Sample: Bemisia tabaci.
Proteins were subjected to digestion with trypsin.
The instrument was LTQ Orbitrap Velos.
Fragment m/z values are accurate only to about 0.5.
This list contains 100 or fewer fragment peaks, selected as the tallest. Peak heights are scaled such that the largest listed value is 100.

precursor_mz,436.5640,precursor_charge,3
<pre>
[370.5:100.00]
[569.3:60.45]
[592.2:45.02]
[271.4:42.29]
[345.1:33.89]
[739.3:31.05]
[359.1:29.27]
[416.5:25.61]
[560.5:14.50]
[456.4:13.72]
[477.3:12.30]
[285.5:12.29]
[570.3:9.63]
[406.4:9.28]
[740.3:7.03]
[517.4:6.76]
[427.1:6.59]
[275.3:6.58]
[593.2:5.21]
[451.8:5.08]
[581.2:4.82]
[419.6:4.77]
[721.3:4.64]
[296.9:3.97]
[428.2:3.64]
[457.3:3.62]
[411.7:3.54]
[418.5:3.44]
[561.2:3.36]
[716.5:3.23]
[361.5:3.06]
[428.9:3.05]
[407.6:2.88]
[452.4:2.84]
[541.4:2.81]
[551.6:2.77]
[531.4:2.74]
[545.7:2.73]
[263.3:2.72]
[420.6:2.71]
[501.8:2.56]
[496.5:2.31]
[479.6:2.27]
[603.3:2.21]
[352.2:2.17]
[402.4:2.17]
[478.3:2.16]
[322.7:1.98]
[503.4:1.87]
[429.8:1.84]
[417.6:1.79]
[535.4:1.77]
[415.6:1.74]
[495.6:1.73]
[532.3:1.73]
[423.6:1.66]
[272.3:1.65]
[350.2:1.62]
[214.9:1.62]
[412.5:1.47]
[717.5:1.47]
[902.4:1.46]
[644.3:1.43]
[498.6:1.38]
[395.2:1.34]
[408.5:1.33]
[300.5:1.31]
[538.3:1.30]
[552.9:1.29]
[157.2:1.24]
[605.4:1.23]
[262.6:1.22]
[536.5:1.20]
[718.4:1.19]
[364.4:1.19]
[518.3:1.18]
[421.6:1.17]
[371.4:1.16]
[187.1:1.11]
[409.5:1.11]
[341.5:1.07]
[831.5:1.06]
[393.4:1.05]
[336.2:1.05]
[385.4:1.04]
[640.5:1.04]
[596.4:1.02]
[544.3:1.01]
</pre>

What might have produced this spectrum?
- LRDAIFDAMGAK	0.99

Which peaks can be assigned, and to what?
370.5: y7++ | 569.3: b5 | 592.2: y6 | 739.3: y7 | 359.1: b6++ | 416.5: b7++ | 456.4: b4 | 477.3: y5 | 285.5: b5++ | 570.3: b5 isotope | 406.4: y4 | 740.3: y7 isotope | 517.4: b9++ | 275.3: y3 | 593.2: y6 isotope | 451.8: b8++ | 296.9: y6++ | 457.3: b4 isotope | 716.5: b6 | 478.3: y5 isotope | 717.5: b6 isotope

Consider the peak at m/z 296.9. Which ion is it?
That peak, m/z 296.9, is y6++: the last 6 residues (DAMGAK), charge 2+.

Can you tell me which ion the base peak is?
Peak at m/z 370.5, assigned y7++: the last 7 residues (FDAMGAK), charge 2+.

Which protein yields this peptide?
Prefoldin subunit 5 (BEMITA_LOCUS8313, A0A9P0ADN1), residues 141 to 152.